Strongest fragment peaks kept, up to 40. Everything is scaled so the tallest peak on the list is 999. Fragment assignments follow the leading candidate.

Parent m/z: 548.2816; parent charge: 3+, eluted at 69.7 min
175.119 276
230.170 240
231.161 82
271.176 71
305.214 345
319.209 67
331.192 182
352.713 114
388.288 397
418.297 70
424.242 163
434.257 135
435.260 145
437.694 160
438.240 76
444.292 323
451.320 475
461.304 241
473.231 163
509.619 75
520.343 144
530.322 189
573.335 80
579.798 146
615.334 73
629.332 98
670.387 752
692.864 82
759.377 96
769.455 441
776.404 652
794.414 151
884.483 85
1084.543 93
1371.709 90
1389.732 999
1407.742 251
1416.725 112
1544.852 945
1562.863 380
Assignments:
m/z 175.12: y1
m/z 231.16: b1++
m/z 271.18: y2-NH3
m/z 305.21: tag ion
m/z 331.19: b3-H3PO4++
m/z 437.69: b4++
m/z 438.24: b5-H3PO4++
m/z 444.29: y4
m/z 573.34: y5
m/z 579.80: b8-H3PO4++
m/z 629.33: b9-H3PO4++
m/z 670.39: y6
m/z 769.46: y7
m/z 776.40: b4-H3PO4
m/z 884.48: y8
m/z 1084.54: y10-H3PO4
Match: (+304.21)-RMS(+79.97)DVPEGVIR
P(correct): 0.99
Alternative assignments: none
Modified residues: a TMTpro tag on the N-terminus and phosphorylation on S3
Cleavages seen: 7 of 10
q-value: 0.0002
Neutral mass: 1641.823 Da
Stretches of unproven order: M2-S3, G8-I10

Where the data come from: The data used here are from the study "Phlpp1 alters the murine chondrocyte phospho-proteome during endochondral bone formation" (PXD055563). Sample species: Mus musculus. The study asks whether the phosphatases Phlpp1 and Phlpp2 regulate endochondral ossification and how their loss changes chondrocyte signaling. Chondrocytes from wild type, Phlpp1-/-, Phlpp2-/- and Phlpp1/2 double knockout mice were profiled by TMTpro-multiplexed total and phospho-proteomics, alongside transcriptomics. Sample details: material: chondrocytes; extract: phosphopeptide enriched (Fe-NTA); fraction: 03. The proteins underwent trypsin digestion. The mass spectrometer used for acquisition was Orbitrap Fusion Lumos.